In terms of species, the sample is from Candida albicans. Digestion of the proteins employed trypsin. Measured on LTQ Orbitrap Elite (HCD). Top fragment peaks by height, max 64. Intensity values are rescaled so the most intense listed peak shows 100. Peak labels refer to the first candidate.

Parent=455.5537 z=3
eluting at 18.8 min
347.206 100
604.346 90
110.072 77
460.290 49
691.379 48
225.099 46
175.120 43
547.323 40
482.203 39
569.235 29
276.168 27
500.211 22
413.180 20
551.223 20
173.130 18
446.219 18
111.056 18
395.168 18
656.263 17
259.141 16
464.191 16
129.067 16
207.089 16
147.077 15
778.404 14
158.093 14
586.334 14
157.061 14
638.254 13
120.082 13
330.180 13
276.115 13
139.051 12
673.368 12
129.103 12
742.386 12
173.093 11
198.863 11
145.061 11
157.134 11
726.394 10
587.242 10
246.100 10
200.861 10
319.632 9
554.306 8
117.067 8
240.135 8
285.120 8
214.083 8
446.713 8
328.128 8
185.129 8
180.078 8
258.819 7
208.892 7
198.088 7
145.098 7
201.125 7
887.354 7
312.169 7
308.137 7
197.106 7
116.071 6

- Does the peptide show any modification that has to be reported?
  No, none.

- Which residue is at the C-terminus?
  Arginine [R].

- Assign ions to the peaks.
  110.072 (H immonium), 117.067 (internal-SG-CO), 145.061 (internal-SG), 145.098 (internal-AT-CO), 157.134 (internal-LA-CO), 158.093 (y1-NH3), 173.093 (internal-AT), 173.130 (internal-SL-CO), 175.120 (y1), 185.129 (internal-LA), 197.106 (a2), 198.088 (b4-H2O²⁺), 201.125 (internal-SL), 207.089 (b2-H2O), 225.099 (b2), 259.141 (y2-NH3), 276.168 (y2), 285.120 (b6-H2O²⁺), 308.137 (b3-H2O), 330.180 (y3-NH3), 347.206 (y3), 395.168 (b4-H2O), 413.180 (b4), 460.290 (y4), 482.203 (b5-H2O), 500.211 (b5), 547.323 (y5), 569.235 (b6-H2O), 586.334 (y6-H2O), 587.242 (b6), 604.346 (y6), 656.263 (b7-H2O), 673.368 (y7-H2O), 691.379 (y7), 778.404 (y8), 887.354 (b10-H2O)

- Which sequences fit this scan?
  * HSTSSSSSGSLATR - near certain

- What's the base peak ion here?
  The peak at m/z 347.206 belongs to y3, i.e. the last 3 residues (ATR), charge 1+.

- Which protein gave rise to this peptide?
  GDP-mannose transporter (VRG4, Q5A477), residues 38 to 51.

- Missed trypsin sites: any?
  No missed cleavages.

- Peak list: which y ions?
  y1, y2, y3, y4, y5, y6, y7 and y8.